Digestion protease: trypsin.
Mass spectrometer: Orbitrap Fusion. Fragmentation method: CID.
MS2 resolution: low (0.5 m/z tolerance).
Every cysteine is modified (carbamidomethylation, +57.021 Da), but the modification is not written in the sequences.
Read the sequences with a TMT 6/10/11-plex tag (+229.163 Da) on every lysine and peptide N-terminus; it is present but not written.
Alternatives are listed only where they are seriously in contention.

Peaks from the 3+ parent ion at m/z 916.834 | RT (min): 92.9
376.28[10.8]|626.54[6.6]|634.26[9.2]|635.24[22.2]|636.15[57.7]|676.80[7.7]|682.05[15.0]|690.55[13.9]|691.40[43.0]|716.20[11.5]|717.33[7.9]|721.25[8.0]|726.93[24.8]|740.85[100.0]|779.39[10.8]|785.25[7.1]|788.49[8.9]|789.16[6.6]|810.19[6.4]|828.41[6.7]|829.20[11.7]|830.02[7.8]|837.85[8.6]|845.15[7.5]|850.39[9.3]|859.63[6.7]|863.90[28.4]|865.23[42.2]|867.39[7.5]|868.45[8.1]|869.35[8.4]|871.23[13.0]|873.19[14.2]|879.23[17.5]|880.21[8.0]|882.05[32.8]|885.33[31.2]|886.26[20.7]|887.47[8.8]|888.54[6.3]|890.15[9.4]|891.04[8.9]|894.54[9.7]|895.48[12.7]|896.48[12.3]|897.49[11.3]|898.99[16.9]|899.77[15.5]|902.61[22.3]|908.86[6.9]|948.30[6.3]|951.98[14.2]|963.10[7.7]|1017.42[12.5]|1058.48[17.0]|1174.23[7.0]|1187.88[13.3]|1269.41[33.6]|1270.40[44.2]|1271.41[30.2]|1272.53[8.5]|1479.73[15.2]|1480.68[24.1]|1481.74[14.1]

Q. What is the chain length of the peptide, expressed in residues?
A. Length: 19 residues.

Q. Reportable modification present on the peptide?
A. No, none.

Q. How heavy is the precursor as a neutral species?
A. Neutral mass = 3 × (m/z − 1.00728) = 2747.480 Da.

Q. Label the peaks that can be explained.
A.
376.28 y_1
721.25 y_4
635.24 y_9(2+)
634.26 b_4
1479.73 b_10
740.85 b_10(2+)
789.16 b_11(2+)
837.85 b_12(2+)
626.54 y_9-18(2+)
682.05 b_9-18(2+)
828.41 b_12-18(2+)
885.33 b_13-18(2+) or b_13-17(2+)
1058.48 y_15(2+) or y_7-17

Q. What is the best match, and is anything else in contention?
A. SDSDKSSSQVPPILQETDK
Assignment confidence: 98%

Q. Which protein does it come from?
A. Protein LYRIC (MTDH, Q86UE4), residues 527 to 545.

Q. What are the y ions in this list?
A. y1, y4 and y9.

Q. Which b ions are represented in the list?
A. b4, b10, b11 and b12.

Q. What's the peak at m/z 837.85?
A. The m/z 837.85 peak is b_12(2+), meaning the first 12 residues (SDSDKSSSQVPP), charge 2+.